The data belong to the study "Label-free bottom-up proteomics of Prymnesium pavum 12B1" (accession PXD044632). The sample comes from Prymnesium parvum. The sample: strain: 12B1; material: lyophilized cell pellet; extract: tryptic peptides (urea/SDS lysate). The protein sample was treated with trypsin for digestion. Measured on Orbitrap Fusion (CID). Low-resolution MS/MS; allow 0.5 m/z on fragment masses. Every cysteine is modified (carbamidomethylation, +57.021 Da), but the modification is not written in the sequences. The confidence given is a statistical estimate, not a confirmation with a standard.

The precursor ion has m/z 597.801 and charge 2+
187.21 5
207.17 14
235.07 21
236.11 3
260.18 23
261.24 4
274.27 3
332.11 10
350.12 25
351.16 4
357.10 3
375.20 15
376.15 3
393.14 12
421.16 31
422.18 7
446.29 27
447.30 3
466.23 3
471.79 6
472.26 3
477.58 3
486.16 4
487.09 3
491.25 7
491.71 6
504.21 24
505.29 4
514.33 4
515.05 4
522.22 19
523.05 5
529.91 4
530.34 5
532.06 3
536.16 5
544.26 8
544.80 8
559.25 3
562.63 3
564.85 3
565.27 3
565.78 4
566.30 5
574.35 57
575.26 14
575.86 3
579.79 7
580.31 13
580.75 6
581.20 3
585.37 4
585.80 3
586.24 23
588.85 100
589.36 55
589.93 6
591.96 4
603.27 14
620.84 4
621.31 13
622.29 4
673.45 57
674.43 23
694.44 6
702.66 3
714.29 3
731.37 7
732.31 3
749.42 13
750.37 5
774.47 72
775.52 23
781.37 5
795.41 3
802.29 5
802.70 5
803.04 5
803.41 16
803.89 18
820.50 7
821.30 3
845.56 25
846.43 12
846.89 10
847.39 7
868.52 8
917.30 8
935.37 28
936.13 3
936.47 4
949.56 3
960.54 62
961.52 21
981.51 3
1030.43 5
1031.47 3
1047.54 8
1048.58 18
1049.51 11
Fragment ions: 260.18 is y2 +IK; 375.20 is y3 +D; 446.29 is y4 +A; 574.35 is y5 +Q; 673.45 is y6 +V; 774.47 is y7 +T; 845.56 is y8 +A; 960.54 is y9 +D; 1047.54 is y10 +S; 235.07 is b2 +FS; 350.12 is b3 +D; 421.16 is b4 +A; 522.22 is b5 +T; 621.31 is b6 +V; 749.42 is b7 +Q; 820.50 is b8 +A; 935.37 is b9 +D; 1048.58 is b10 +I; 332.11 is b3-H2O; 504.21 is b5-H2O; 603.27 is b6-H2O; 731.37 is b7-H2O; 802.29 is b8-H2O; 803.41 is b8-NH3; 207.17 is a2; 393.14 is a4; 588.85 is prec-H2O++; 351.16 is b3 iso1; 376.15 is y3 iso1; 422.18 is b4 iso1; 447.30 is y4 iso1; 505.29 is b5-H2O iso1; 523.05 is b5 iso1; 575.26 is y5 iso1; 622.29 is b6 iso1; 674.43 is y6 iso1; 750.37 is b7 iso1; 775.52 is y7 iso1; 821.30 is b8 iso1; 846.43 is y8 iso1; 961.52 is y9 iso1; 1049.51 is b10 iso1
Best match: FSDATVQADIK 99%
Chemical formula: C52H83N13O19; Calculated monoisotopic mass: 1193.5928 Da; Matched intensity: 71%; Cleavages seen: 10 of 10; Protein: Uncharacterized protein (AB1Y20_001834, A0AB34K8Y4); Organism: Prymnesium parvum; Measured neutral mass: 1193.587 Da; Order not fixed by the main ion series: none